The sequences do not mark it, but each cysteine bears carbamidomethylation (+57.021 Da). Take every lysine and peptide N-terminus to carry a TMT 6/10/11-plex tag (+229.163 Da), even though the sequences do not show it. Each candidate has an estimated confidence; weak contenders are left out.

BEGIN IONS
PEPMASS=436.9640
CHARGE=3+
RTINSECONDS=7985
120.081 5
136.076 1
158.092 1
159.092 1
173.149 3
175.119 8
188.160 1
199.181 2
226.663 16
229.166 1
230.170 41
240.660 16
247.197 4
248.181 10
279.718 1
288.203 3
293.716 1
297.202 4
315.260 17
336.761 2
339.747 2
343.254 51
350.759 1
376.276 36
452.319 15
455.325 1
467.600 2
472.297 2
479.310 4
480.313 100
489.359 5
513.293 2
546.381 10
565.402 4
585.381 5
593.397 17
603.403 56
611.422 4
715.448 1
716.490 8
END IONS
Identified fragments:
m/z 376.28: y1 +K
m/z 489.36: y2 +I
m/z 546.38: y3 +G
m/z 603.40: y4 +G
m/z 716.49: y5 +I
m/z 343.25: b1 +I
m/z 480.31: b2 +H
m/z 240.66: b2(2+)
m/z 593.40: b3 +L
m/z 297.20: b3(2+)
m/z 315.26: a1
m/z 452.32: a2
m/z 565.40: a3
m/z 230.17: intact tag
Ranked matches:
#1 IHLIGGIK | almost certain, 99%
Modified residues: only the fixed ones
Formula: C56[13C]8H111N13[15N]2O13
Explained intensity: 81%
Species: Homo sapiens
Neutral mass: 1307.870 Da

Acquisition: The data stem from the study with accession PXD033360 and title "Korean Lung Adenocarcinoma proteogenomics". Sample from Homo sapiens. Sample details: material: lung tissue; clinical group: never-smoker lung adenocarcinoma without EGFR or ALK alteration; extract: tryptic peptides, high-pH reversed-phase fraction, global proteome; fraction: 8. Protein digestion was performed with trypsin. Mass spectrometer Q Exactive, fragmentation HCD.